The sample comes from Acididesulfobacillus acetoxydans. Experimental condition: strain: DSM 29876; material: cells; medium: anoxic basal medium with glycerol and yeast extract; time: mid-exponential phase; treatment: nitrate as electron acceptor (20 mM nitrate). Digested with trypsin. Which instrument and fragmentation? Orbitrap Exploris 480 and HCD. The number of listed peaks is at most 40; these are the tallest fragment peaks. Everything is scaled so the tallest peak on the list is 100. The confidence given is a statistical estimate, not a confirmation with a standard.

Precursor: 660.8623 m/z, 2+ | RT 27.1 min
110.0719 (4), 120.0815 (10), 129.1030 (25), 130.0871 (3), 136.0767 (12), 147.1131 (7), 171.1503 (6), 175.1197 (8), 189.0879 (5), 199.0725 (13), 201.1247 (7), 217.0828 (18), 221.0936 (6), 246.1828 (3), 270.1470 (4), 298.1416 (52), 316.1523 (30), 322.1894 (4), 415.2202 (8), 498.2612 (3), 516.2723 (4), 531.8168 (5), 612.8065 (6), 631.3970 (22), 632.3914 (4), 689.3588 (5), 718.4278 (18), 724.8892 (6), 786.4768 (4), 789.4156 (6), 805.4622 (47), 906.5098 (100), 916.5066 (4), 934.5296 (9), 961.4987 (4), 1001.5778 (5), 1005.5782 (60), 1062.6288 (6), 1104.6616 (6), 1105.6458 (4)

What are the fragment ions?
y1 175.1197, y2 322.1894, y5 631.3970, y6 718.4278, y7 805.4622, y8 906.5098, y9 1005.5782, b2 217.0828, b3 316.1523, b4 415.2202, b5 516.2723, b2-H2O 199.0725, b3-H2O 298.1416, b5-H2O 498.2612, a2 189.0879, int TV 201.1247, imm. F 120.0815

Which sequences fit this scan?
DTVVTSSPVLFR
Reliability: very high

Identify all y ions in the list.
y1, y2, y5, y6, y7, y8 and y9.

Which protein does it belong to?
YbbR protein (DEACI_1003, A0A8S0X3T2), residues 179 to 190.

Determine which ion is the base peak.
The peak at m/z 906.5098 is assigned to y8, which represents the last 8 residues (TSSPVLFR), charge 1+.